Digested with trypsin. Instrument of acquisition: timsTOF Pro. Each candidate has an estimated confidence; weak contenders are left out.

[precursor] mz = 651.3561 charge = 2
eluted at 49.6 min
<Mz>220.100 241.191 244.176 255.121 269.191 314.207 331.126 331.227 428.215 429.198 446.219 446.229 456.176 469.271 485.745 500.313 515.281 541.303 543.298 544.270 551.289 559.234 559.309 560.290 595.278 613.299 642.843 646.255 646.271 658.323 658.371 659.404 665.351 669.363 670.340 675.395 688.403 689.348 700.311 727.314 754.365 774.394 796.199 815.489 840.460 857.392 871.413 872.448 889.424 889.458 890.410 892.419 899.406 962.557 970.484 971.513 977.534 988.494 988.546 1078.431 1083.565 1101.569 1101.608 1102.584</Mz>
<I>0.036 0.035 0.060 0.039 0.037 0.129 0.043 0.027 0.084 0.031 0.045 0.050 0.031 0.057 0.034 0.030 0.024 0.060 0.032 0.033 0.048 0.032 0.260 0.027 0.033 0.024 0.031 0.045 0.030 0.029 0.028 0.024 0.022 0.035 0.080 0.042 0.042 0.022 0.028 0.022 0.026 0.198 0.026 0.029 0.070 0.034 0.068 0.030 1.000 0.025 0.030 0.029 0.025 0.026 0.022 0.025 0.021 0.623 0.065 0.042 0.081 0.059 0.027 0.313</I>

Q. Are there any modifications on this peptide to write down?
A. Nope.

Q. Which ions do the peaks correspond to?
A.
| m/z | ion |
|---|---|
| 314.207 | b3 |
| 331.126 | int. DSQ |
| 428.215 | y4-H2O |
| 429.198 | y4-NH3 |
| 446.229 | y4 |
| 485.745 | y9-H2O++ |
| 541.303 | y5-H2O |
| 551.289 | y10++ |
| 559.309 | y5 |
| 642.843 | precursor-NH3++ |
| 669.363 | y6-H2O |
| 670.340 | y6-NH3 |
| 774.394 | y7 |
| 871.413 | y8-H2O |
| 889.424 | y8 |
| 970.484 | y9-H2O |
| 971.513 | b9 |
| 988.494 | y9 |
| 1083.565 | y10-H2O |
| 1101.569 | y10 |

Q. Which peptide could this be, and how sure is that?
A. SLLVDSQLDSPK
P(correct): 99%

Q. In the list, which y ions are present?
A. y4, y5, y7, y8, y9 and y10.

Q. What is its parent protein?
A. Contactin-associated protein 1 (CNTNAP1, P78357), residues 1170 to 1181.